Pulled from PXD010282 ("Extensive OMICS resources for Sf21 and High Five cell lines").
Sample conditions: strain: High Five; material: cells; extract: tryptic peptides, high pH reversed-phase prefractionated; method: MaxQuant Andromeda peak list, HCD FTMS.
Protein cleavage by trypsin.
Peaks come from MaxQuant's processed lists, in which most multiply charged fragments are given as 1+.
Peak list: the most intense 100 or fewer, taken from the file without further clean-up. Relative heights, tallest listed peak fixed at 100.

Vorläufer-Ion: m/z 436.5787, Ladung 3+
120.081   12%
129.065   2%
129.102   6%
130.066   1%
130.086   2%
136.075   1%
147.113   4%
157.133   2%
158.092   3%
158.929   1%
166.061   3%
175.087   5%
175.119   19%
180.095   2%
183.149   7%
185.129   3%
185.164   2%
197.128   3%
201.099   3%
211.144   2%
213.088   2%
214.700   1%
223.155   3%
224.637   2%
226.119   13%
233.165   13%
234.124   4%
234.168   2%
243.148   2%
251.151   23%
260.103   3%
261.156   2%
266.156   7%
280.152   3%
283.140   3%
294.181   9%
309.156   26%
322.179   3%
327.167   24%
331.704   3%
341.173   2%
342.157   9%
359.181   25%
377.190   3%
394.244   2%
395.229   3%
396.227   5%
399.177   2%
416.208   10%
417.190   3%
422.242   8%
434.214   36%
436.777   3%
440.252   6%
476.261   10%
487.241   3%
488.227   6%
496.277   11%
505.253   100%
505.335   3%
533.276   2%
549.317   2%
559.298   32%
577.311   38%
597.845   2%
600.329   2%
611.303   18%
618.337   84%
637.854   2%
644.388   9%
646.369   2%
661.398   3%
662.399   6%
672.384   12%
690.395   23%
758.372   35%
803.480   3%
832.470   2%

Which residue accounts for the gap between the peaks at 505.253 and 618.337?
The distance between the peaks is 113.084, which fits the residue mass of leucine or isoleucine (L/I), 113.084.

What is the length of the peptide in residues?
Its length is 11 residues.

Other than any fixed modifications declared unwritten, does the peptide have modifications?
Modified: yes (oxidation on W10).

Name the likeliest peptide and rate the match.
LHPQTIIAGW[+15.9949]R
How sure: 0.90
Lower-ranked matches: -

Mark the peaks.
175.12 is y1, 377.19 is y2, 434.21 is y3, 505.25 is y4, 618.34 is y5, 832.47 is y7, 251.15 is b2, 476.26 is b4, 577.31 is b5, 690.40 is b6, 803.48 is b7, 158.09 is y1-17, 359.18 is y2-18, 416.21 is y3-18, 417.19 is y3-17, 487.24 is y4-18, 488.23 is y4-17, 559.30 is b5-18, 280.15 is b5-18^2, 672.38 is b6-18, 223.16 is a2, 549.32 is a5, 662.40 is a6, 129.07 is internal AG, 157.13 is internal IA-28, 185.13 is internal IA, 226.12 is internal PQ, 260.10 is internal GW[+15.9949], 309.16 is internal PQT-18, 327.17 is internal PQT, 440.25 is internal PQTI

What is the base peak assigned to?
Assignment for m/z 505.253: y4, i.e. the last 4 residues (AGWR), charge 1+.

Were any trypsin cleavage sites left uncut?
There are none.